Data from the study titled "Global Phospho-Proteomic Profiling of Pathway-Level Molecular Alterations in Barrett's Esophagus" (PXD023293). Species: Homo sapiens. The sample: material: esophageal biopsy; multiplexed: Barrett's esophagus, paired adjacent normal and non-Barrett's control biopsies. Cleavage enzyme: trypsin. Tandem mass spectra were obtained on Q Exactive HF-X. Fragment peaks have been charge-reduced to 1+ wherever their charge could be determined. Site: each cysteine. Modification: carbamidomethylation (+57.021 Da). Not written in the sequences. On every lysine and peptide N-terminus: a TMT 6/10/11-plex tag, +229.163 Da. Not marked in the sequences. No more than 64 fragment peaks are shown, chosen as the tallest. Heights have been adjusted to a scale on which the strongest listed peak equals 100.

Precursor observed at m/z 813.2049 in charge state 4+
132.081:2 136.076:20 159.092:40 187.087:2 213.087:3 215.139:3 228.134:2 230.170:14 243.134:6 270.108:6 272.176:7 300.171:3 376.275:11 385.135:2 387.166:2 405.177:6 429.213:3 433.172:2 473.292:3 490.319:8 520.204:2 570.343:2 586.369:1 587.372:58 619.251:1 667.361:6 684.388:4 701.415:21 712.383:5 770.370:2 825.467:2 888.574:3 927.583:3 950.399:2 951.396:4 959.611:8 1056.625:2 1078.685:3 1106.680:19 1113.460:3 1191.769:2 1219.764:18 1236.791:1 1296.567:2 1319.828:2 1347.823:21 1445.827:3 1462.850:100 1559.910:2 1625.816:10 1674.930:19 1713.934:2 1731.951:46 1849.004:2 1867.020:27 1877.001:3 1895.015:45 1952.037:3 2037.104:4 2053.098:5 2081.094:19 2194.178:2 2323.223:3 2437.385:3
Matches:
1) MKGLAFIQDPDGYWIEILNPNK	0.99
Precursor error: +0.9 ppm; Explained intensity: 90%; Bonds covered: 17 of 21; From protein: Lactoylglutathione lyase (GLO1, Q04760); Measured neutral mass: 3248.790 Da
Identified fragments:
| m/z | ion |
|---|---|
| 136.076 | imm. Y |
| 159.092 | imm. W |
| 213.087 | int(DP) |
| 215.139 | int(IE-CO) |
| 228.134 | int(LN) |
| 230.170 | intact tag |
| 243.134 | int(IE) |
| 270.108 | int(PDG) |
| 272.176 | int(WI-CO) |
| 300.171 | int(WI) |
| 376.275 | y1 |
| 385.135 | int(DPDG) |
| 429.213 | int(WIE) |
| 433.172 | int(PDGY) |
| 473.292 | y2-NH3 |
| 490.319 | y2 |
| 570.343 | y3-NH3 |
| 587.372 | y3 |
| 619.251 | int(PDGYW) |
| 684.388 | y4-NH3 |
| 701.415 | y4 |
| 888.574 | b4 |
| 927.583 | y6 |
| 959.611 | b5 |
| 1056.625 | y7 |
| 1078.685 | a6 |
| 1106.680 | b6 |
| 1191.769 | a7 |
| 1219.764 | b7 |
| 1319.828 | a8 |
| 1347.823 | b8 |
| 1445.827 | b9-NH3 |
| 1462.850 | b9 |
| 1559.910 | b10 |
| 1674.930 | b11 |
| 1713.934 | b12-H2O |
| 1731.951 | b12 |
| 1867.020 | a13 |
| 1877.001 | b13-H2O |
| 1895.015 | b13 |
| 2053.098 | a14 |
| 2081.094 | b14 |
| 2194.178 | b15 |
| 2323.223 | b16 |